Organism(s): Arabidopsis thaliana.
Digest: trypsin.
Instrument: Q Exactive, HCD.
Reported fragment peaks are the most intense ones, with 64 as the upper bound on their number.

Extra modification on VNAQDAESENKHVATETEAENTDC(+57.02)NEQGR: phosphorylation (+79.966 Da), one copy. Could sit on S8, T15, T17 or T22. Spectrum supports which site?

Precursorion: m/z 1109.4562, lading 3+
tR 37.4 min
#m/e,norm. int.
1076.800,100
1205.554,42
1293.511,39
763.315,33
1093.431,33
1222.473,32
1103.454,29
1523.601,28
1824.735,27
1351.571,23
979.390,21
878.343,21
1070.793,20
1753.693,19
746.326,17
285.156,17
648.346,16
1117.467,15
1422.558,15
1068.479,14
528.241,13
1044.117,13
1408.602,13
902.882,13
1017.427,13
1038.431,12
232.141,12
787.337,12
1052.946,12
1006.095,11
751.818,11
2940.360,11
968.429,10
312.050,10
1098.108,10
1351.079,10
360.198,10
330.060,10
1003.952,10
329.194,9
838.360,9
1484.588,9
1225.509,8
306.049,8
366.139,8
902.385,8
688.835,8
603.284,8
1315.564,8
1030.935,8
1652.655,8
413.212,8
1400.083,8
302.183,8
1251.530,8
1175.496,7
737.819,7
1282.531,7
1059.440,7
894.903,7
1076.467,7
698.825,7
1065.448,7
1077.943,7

The fragment evidence, b14^2+ at 787.337, y15 at 1753.693 and y16 at 1824.735, agrees with S8 but not with T15. y13 at 1523.601, y15 at 1753.693 and y16 at 1824.735 will fit S8 but will not fit T17. S8 accounts for y9 at 1093.431, y10 at 1222.473 and y11 at 1293.511, which T22 cannot do. The modification sits at S8, so the peptide is VNAQDAES(+79.97)ENKHVATETEAENTDC(+57.02)NEQGR.

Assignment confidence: 0.99
Labelled peaks:
232.141,y2
285.156,b3
360.198,y3
413.212,b4
528.241,b5
603.284,y5
751.818,b13^2+
763.315,y6
787.337,b14^2+
878.343,y7
902.385,b16^2+
902.882,b16^2+ isotope
968.429,b18-H3PO4^2+
979.390,y8
1003.952,b19-H3PO4^2+
1017.427,b18^2+
1030.935,y18^2+
1052.946,b19^2+
1068.479,b20-H3PO4^2+
1076.800,p-H3PO4^3+
1093.431,y9
1103.454,p-H2O^3+
1117.467,b20^2+
1222.473,y10
1282.531,b23^2+
1293.511,y11
1315.564,y23-H3PO4^2+
1351.079,y24-H3PO4^2+
1351.571,y24-H3PO4^2+ isotope
1422.558,y12
1523.601,y13
1652.655,y14
1753.693,y15
1824.735,y16